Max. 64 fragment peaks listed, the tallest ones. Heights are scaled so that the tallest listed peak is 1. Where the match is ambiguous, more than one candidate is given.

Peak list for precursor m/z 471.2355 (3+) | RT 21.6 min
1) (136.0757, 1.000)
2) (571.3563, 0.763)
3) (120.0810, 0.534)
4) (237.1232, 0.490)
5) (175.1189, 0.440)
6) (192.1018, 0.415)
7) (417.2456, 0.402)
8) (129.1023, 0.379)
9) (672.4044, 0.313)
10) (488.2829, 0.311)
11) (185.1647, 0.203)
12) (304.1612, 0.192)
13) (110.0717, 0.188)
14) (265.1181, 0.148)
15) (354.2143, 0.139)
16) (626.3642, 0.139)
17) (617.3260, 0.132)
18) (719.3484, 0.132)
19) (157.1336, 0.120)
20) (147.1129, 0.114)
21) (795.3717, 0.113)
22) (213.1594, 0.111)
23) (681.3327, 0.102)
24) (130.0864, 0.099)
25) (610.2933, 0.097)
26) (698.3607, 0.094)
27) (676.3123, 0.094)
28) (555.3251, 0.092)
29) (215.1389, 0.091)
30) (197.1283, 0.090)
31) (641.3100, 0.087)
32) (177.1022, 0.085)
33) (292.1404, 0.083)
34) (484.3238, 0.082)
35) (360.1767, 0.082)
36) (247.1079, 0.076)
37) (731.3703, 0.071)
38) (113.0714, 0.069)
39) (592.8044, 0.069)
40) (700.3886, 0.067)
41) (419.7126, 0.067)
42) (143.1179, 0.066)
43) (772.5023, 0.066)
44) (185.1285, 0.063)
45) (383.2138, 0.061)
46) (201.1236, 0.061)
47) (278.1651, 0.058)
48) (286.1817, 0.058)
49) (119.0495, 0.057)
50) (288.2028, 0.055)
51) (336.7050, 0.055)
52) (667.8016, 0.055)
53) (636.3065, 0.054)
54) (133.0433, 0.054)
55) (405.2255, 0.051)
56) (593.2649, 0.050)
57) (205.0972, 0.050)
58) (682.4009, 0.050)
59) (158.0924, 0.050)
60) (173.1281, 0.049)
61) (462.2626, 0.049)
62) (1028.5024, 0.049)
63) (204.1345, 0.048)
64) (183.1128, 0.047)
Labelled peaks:
175.1189 → y1
304.1612 → y2
417.2456 → y3
488.2829 → y4
617.3260 → y5
731.3703 → y6
1028.5024 → y9
592.8044 → y10^2+
610.2933 → b5
681.3327 → b6
795.3717 → b7
158.0924 → y1-17
593.2649 → b5-17
113.0714 → a1
Sequence: [+26.0157]-NSRPEANEALER, good, 85%
Explained intensity: 22%; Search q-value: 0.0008; Protein: Chloride intracellular channel protein 4 (CLIC4, Q9Y696); Position in protein: 131-142; Species: Homo sapiens; Stretches of unproven order: N1-S2, P4-E5

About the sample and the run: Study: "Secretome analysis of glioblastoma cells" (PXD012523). Species sampled: Homo sapiens. Conditioned medium filtered and concentrated (10 kDa), ethanol-precipitated, trypsin in-solution digest, SPE desalting; 1 µg peptide on nano-RSLC C18 50 cm, 180 min gradient, Q Exactive Plus, DDA top15 HCD. The sample: strain: LN308 glioblastoma cell line; material: conditioned medium (secretome); medium: serum-free DMEM; extract: ethanol-precipitated proteins, tryptic digest. Digestion protease: trypsin. Precursors were fragmented using HCD.